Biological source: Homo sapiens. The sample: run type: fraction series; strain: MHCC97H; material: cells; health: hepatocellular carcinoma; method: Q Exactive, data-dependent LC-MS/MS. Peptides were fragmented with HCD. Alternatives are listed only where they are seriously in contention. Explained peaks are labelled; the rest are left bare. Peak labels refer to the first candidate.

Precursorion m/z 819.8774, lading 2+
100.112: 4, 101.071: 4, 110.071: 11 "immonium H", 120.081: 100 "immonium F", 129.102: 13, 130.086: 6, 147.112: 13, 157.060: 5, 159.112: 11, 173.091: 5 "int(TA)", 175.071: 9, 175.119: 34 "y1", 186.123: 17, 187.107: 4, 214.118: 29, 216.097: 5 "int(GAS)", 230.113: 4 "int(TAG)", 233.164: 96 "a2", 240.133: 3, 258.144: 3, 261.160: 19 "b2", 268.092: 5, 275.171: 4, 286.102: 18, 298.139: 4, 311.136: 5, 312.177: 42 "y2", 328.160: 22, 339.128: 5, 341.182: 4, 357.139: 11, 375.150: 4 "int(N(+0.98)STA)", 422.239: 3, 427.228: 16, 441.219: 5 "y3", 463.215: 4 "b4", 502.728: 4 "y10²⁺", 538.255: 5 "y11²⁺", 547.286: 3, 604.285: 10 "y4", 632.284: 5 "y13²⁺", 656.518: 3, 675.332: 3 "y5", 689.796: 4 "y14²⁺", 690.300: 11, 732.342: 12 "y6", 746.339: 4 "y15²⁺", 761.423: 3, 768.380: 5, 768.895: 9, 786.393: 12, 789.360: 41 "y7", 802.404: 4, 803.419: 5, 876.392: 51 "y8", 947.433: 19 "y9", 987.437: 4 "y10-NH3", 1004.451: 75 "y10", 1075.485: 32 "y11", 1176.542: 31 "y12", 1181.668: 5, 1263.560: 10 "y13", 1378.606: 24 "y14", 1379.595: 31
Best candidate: FLN(+0.98)STAGASGGAYEHR
Conf.: 0.99
Formula: C70H103N21O25 | Theoretical neutral mass: 1637.7434 Da | Precursor error: -1.9 ppm | Matched intensity: 68% | Bond coverage: 15 of 15 | Measured neutral mass: 1637.740 Da